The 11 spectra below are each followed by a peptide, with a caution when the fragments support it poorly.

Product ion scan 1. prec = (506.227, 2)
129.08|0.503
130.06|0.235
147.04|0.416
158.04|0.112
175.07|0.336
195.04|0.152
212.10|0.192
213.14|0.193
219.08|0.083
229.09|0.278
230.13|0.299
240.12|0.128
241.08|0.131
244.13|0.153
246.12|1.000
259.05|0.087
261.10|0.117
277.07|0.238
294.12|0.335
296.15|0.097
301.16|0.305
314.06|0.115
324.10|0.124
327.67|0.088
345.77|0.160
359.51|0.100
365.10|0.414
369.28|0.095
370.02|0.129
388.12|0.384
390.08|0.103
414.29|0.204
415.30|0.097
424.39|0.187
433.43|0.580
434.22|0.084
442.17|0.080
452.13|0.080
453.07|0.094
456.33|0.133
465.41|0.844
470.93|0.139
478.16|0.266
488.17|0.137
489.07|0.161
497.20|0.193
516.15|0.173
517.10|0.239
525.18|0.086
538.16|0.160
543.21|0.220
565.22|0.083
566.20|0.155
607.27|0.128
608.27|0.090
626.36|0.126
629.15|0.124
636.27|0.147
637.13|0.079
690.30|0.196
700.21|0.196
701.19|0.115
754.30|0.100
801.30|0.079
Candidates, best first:
1. QEM(ox)ELAM(ox)K (99%)
PTMs: oxidation on M3 and oxidation on M7
Explained intensity: 34%
Cleavages seen: 7 of 7
From protein: Protein RUFY3 (Rufy3, Q5FVJ0)
Position in protein: 371-378
Taxon: Rattus norvegicus
Matched peaks:
ion	m/z
y(1)-H2O	129.08
y(1)	147.04
y(3)	365.10
b(3)-NH3	388.12
y(2)	294.12
a(2)	230.13
y(4)	478.16
b(4)-NH3	517.10
y(2)-NH3	277.07
b(6)-H2O	700.21
p-H2O++	497.20
b(4)-H2O	516.15
b(2)-NH3	241.08
b(2)-H2O	240.12
y(5)	607.27
b(5)-H2O	629.15
y(6)	754.30
y(7)++	442.17

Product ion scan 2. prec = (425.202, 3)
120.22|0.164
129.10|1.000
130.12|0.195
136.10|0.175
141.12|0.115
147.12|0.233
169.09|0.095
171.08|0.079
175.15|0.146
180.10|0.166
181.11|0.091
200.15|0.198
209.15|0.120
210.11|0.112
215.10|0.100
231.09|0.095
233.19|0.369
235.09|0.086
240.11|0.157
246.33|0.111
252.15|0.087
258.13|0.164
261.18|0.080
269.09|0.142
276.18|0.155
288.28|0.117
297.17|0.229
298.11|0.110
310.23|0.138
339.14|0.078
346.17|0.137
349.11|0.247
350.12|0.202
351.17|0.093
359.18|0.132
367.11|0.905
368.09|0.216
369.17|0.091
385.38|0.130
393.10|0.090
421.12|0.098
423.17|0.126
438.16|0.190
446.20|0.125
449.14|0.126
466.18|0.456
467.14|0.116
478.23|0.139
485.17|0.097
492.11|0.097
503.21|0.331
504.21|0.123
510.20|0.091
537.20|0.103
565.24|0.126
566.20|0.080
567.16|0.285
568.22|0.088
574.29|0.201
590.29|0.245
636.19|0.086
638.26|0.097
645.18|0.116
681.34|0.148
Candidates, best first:
1. DNHVVAAGSM(ox)EK (99%)
PTMs: oxidation on M10
Explained intensity: 42%
Cleavages seen: 9 of 11
From protein: Nicotinate-nucleotide pyrophosphorylase [carboxylating] (Qprt, Q5I0M2)
Position in protein: 172-183
Taxon: Rattus norvegicus
Matched peaks:
ion	m/z
y(1)-H2O	129.10
b(3)	367.11
b(4)	466.18
y(5)	567.16
b(3)-H2O or y(10)+++	349.11
y(1)	147.12
b(3) iso1	368.09
y(2)-H2O	258.13
y(2)	276.18
y(3)	423.17
b(5)	565.24
b(4)-NH3	449.14
b(4) iso1	467.14
y(6)	638.26
y(4)	510.20
y(5) iso1	568.22
b(6)	636.19
a(3)	339.14

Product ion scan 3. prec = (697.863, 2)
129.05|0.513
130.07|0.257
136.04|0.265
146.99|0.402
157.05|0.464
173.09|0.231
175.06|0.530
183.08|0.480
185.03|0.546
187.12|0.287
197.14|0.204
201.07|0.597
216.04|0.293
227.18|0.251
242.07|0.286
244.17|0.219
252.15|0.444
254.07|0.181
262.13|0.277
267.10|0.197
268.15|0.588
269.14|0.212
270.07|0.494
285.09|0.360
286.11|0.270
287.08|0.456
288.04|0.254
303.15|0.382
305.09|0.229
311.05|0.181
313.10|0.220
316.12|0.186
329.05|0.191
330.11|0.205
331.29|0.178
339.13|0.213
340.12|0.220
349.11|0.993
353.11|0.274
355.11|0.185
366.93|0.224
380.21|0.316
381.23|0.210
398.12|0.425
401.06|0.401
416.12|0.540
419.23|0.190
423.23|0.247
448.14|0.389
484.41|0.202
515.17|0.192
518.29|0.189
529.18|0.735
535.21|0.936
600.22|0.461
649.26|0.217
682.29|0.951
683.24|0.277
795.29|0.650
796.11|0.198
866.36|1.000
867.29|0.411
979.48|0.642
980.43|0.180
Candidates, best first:
1. (ac)-ASSQLALFSVSDK (99%)
PTMs: acetylation on the N-terminus
Explained intensity: 51%
Cleavages seen: 11 of 12
From protein: Bifunctional purine biosynthesis protein ATIC (Atic, O35567)
Position in protein: 2-14
Taxon: Rattus norvegicus
Matched peaks:
ion	m/z
y(8)	866.36
y(3)	349.11
y(6)	682.29
y(5)	535.21
b(5)	529.18
y(7)	795.29
y(9)	979.48
b(2)	201.07
b(4)	416.12
y(1)-H2O	129.05
b(3)-H2O	270.07
b(2)-H2O	183.08
b(6)	600.22
b(4)-H2O or y(7)++	398.12
y(8) iso1	867.29
y(1)	146.99
y(4)	448.14
y(6) iso1	683.24
y(2)	262.13
b(3)	288.04
a(2)	173.09
y(7) iso1	796.11
y(9) iso1	980.43

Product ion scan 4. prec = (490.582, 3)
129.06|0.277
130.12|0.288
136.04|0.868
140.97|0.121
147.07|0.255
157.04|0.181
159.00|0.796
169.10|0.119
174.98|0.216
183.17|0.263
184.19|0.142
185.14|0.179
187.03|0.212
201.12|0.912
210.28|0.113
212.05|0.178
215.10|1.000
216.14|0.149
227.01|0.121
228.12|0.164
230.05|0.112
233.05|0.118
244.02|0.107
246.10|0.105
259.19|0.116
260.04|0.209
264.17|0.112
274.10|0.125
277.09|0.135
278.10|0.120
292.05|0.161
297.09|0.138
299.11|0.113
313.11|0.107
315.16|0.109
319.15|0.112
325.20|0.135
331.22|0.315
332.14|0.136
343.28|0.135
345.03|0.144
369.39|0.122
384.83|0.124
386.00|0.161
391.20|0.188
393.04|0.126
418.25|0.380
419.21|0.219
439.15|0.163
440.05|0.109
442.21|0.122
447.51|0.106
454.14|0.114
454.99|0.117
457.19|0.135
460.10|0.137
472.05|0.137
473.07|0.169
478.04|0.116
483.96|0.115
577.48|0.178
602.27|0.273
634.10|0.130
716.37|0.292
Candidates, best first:
1. DASGM(ox)LYNLASAIK (99%)
PTMs: oxidation on M5
Explained intensity: 32%
Cleavages seen: 8 of 13
From protein: Serine/threonine-protein kinase DCLK1 (Dclk1, O08875)
Position in protein: 180-193
Taxon: Rattus norvegicus
Matched peaks:
ion	m/z
Imm-Y	136.04
a(2)	159.00
y(4)	418.25
y(3)	331.22
y(7)	716.37
y(1)-H2O	129.06
y(6)	602.27
y(1)	147.07
b(2)	187.03
b(5)-H2O	460.10
b(3)	274.10
b(5)	478.04
b(4)-H2O or y(3)-H2O	313.11
a(3)	246.10

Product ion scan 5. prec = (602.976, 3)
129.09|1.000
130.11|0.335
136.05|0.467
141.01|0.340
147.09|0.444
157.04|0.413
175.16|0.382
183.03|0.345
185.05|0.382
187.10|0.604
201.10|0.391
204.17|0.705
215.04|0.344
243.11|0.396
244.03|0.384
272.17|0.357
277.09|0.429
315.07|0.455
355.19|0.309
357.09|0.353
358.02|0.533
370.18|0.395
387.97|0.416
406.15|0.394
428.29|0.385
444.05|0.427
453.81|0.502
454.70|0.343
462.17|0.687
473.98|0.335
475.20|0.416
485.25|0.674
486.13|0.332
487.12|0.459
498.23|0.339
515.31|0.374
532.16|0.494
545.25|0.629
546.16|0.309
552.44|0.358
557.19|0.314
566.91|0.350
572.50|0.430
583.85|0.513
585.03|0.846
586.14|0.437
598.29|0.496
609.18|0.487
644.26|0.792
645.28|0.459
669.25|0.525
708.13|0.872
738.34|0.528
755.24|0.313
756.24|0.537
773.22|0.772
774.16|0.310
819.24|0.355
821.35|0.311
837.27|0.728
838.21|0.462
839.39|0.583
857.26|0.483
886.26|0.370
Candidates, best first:
1. KLQDLASTIEVM(ox)EEGK (99%)
PTMs: oxidation on M12
Explained intensity: 23%
Cleavages seen: 11 of 15
From protein: Myosin-11 (Fragments) (Myh11, Q63862)
Position in protein: 734-749
Taxon: Rattus norvegicus
Matched peaks:
ion	m/z
y(6)	708.13
y(7)	837.27
y(2)	204.17
y(4)	462.17
b(4)	485.25
b(7)	756.24
b(6)	669.25
b(5)	598.29
y(5)	609.18
y(7) iso1	838.21
y(1)	147.09
b(3)	370.18

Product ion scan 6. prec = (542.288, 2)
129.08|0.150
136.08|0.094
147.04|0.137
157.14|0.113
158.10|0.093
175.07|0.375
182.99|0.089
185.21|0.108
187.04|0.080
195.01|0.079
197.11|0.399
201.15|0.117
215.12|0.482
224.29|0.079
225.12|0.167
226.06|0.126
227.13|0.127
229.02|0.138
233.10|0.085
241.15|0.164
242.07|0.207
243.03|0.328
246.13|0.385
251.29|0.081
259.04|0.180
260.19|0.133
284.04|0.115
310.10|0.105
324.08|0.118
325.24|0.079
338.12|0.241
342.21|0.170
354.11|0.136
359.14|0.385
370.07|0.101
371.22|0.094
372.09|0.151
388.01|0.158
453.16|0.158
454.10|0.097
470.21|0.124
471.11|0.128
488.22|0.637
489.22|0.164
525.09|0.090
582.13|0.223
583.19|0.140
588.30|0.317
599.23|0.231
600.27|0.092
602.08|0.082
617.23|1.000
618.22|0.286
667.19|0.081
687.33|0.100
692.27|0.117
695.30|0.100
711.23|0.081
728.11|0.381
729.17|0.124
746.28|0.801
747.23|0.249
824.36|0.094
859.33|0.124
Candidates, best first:
1. (-nh3)-QLLEEELAR (99%)
PTMs: ammonia loss on the N-terminus
Explained intensity: 47%
Cleavages seen: 7 of 8
From protein: Plectin (Plec, P30427)
Position in protein: 1870-1878
Taxon: Rattus norvegicus
Matched peaks:
ion	m/z
y(5)	617.23
y(6)	746.28
y(4)	488.22
a(2)	197.11
y(3)	359.14
y(2)	246.13
y(1)	175.07
y(5) iso1	618.22
y(6) iso1	747.23
b(3)	338.12
y(5)-H2O	599.23
b(2)	225.12
y(4) iso1	489.22
y(2)-NH3	229.02
y(4)-H2O	470.21
y(7)	859.33
a(3)	310.10

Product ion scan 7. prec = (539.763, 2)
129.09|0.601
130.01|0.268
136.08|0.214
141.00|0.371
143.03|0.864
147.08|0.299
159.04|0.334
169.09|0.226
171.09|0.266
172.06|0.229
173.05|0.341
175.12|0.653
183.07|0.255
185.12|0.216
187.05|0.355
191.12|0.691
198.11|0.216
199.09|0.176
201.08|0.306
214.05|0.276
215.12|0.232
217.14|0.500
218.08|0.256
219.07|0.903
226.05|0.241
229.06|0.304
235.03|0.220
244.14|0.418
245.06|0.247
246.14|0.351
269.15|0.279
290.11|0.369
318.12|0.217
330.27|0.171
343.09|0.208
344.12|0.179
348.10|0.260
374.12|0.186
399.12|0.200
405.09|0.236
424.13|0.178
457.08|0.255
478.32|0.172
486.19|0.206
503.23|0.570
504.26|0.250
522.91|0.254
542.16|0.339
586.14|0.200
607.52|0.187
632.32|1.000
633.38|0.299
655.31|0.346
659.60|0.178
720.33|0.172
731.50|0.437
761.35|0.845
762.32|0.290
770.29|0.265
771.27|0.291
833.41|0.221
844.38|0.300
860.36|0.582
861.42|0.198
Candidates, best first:
1. K(ac)M(ox)EEEKAR (60%)
2. (ac)-KM(ox)EEEKAR (35%)
Too few site-determining ions to place the modification firmly.
Matched peaks for the first candidate:
ion	m/z
y(5)	632.32
a(1)	143.03
y(6)	761.35
y(1)	175.12
y(4)	503.23
a(2)	290.11
y(2)	246.14
y(5) iso1	633.38
y(6) iso1	762.32
y(4) iso1	504.26
b(6)	833.41
b(2)	318.12
y(3)	374.12

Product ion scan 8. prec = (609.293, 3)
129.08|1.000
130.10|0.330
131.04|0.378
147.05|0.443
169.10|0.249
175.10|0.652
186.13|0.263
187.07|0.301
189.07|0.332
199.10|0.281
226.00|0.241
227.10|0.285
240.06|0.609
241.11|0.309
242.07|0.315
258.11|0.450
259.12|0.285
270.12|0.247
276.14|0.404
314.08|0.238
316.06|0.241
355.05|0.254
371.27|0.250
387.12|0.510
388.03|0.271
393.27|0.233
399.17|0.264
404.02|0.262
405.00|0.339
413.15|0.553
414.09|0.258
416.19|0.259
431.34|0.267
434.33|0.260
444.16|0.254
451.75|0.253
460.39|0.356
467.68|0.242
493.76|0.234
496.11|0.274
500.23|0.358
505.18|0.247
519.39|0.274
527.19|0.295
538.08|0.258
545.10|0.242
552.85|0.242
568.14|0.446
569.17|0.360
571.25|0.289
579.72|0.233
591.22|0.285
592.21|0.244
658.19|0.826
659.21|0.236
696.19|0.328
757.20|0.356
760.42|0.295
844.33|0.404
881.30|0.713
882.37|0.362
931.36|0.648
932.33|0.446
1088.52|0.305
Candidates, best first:
1. LQKEM(ox)EGLGQQYEEK (99%)
PTMs: oxidation on M5
Explained intensity: 21%
Cleavages seen: 8 of 14
From protein: Myosin-11 (Fragments) (Myh11, Q63862)
Position in protein: 752-766
Taxon: Rattus norvegicus
Matched peaks:
ion	m/z
y(1)-H2O	129.08
y(7)	881.30
y(4)	568.14
y(1)	147.05
y(2)	276.14
y(7) iso1	882.37
y(3)	405.00
y(5)	696.19
b(2)	242.07
y(10)++	591.22

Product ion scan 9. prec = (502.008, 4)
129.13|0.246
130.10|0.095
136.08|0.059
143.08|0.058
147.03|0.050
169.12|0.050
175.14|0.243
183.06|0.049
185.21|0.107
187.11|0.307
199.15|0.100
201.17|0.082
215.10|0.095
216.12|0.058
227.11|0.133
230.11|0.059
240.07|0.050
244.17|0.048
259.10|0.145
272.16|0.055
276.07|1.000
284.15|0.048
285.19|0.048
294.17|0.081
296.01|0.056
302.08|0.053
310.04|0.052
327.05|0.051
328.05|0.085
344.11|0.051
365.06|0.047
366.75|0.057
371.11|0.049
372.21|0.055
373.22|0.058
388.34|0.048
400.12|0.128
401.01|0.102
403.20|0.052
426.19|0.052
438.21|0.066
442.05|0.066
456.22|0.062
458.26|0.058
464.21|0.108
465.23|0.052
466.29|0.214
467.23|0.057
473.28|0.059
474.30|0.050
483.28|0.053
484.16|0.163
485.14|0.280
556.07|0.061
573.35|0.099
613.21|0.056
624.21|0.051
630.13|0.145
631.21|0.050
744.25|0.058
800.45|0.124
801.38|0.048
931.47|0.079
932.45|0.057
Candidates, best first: no peptide assigned

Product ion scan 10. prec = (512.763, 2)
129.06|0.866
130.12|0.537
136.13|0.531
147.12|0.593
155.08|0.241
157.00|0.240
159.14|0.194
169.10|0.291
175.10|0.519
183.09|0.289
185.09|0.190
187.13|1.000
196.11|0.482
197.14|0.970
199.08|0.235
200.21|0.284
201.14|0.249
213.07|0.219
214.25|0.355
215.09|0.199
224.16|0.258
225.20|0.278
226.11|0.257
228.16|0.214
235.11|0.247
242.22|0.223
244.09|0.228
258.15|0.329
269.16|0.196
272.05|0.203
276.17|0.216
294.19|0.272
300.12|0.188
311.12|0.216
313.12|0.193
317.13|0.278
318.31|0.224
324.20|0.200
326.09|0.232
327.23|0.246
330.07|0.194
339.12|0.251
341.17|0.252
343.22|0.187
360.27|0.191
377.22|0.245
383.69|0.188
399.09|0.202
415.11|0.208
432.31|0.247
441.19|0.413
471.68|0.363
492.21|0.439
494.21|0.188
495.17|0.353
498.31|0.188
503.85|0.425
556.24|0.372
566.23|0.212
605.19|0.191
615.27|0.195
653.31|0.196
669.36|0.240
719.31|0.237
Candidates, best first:
1. QLNLDM(ox)FK (99%)
PTMs: oxidation on M6
Explained intensity: 26%
Cleavages seen: 6 of 7
From protein: Clavesin-1 (Clvs1, A6JFQ6)
Position in protein: 102-109
Taxon: Rattus norvegicus
Matched peaks:
ion	m/z
y(1)-H2O	129.06
y(1)	147.12
p-H2O++	503.85
y(3)	441.19
y(4)	556.24
a(2)	214.25
b(2)-NH3	225.20
y(2)	294.19
b(2)-H2O	224.16
b(3)-NH3	339.12
y(5)	669.36
b(2)	242.22
y(2)-H2O	276.17
b(5)-H2O	566.23

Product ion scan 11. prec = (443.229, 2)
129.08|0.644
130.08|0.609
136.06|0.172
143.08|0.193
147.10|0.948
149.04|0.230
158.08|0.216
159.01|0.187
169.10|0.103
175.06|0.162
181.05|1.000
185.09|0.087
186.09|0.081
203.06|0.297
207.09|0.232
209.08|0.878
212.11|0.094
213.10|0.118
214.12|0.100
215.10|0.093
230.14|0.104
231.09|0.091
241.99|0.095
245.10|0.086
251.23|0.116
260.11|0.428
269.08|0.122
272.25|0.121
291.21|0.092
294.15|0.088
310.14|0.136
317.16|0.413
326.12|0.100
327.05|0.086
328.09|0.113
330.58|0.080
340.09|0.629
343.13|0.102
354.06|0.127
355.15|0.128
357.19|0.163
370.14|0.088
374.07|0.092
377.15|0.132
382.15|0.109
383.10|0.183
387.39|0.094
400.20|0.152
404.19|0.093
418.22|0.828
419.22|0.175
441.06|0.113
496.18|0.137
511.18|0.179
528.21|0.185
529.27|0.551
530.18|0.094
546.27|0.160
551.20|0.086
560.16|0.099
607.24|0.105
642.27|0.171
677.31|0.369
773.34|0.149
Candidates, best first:
1. (-h2o)-EPMQTGIK (99%)
PTMs: dehydration on the N-terminus
Explained intensity: 52%
Cleavages seen: 6 of 7
From protein: ATP synthase F(1) complex subunit alpha, mitochondrial (Atp5f1a, P15999)
Position in protein: 187-194
Taxon: Rattus norvegicus
Matched peaks:
ion	m/z
a(2)	181.05
y(1)	147.10
b(2)	209.08
y(4)	418.22
y(1)-H2O	129.08
b(3)	340.09
y(5)-NH3	529.27
y(2)	260.11
y(3)	317.16
y(6)	677.31
y(4) iso1	419.22
y(5)	546.27
y(4)-H2O	400.20
y(5)-NH3 iso1	530.18
b(5)-H2O	551.20

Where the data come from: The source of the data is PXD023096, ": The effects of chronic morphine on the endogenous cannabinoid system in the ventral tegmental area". Sample origin: Rattus norvegicus. The experiment used Orbitrap Fusion Lumos as its mass spectrometer. Fragment tolerance: 0.5 m/z.